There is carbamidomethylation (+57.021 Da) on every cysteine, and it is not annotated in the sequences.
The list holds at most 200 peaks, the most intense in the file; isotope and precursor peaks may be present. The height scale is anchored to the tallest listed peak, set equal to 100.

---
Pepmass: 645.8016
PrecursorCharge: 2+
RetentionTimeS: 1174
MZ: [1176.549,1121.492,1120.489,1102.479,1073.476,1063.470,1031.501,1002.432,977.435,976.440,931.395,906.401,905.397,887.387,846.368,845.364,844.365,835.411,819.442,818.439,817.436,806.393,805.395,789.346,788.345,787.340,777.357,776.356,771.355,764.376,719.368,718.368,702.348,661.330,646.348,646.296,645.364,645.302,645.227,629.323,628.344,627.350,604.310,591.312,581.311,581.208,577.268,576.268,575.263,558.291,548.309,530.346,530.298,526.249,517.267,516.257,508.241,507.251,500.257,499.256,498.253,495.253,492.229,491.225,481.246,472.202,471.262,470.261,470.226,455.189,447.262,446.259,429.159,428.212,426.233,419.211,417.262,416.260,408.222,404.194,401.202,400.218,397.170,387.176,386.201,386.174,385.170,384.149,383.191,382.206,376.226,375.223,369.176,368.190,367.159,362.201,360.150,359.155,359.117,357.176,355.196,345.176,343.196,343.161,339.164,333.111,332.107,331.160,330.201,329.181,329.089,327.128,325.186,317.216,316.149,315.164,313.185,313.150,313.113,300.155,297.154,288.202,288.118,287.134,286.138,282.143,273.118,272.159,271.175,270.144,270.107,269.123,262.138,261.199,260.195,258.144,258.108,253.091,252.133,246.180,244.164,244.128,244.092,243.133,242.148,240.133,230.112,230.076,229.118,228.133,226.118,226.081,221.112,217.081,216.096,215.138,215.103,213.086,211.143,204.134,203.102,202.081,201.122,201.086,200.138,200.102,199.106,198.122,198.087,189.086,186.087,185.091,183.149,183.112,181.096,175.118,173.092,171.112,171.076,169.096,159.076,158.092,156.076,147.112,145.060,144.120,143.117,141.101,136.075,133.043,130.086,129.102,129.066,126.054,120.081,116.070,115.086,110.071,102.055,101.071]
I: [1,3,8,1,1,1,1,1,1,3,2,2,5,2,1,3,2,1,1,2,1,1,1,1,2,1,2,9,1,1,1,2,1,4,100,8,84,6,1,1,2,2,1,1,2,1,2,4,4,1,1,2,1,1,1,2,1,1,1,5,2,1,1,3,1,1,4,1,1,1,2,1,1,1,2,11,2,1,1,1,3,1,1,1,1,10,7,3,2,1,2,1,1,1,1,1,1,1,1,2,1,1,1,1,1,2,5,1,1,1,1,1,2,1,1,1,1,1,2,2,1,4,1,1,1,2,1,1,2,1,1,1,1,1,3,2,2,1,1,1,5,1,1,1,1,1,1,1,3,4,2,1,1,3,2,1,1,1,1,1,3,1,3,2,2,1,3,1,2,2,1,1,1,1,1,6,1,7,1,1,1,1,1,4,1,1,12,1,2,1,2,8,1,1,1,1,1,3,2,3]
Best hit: AVGSAEN(deam)GLSCPK (confidence 0.99)
Mods: deamidation on N7; Molecular formula: C52H87N15O21S; Mass error: -2.7 ppm; Matched intensity: 20%; Bond coverage: 11 of 12; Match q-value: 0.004; Neutral mass: 1289.589 Da
Ions assigned: E immonium 102.055, y1-H2O 129.102, y1-NH3 130.086, C(cam) immonium 133.043, a2 143.117, a2 isotope 144.120, y1 147.112, b2 171.112, int(GSA-H2O) 198.087, a3 200.138, int(GSA) 216.096, int(VGS-H2O) 226.118, b3 228.133, int(GLS-H2O) 240.133, int(VGS) 244.128, y2 244.164, int(GLS) 258.144, int(SAE-H2O) 270.107, int(N(deam)GL) 286.138, int(SAE) 288.118, b4-H2O 297.154, b4 315.164, b5-H2O 368.190, b5 386.201, y3 404.194, y4 491.225, y4 isotope 492.229, y5 604.310, y6 661.330, y7 776.356, y7 isotope 777.357, y8-H2O 887.387, y8 905.397, y8 isotope 906.401, y9 976.440, y9 isotope 977.435, y10 1063.470, y11-H2O 1102.479, y11 1120.489, y11 isotope 1121.492

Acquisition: Sampled organism(s): Actinia fragacea. For digestion, trypsin was used. Recorded on Q Exactive HF.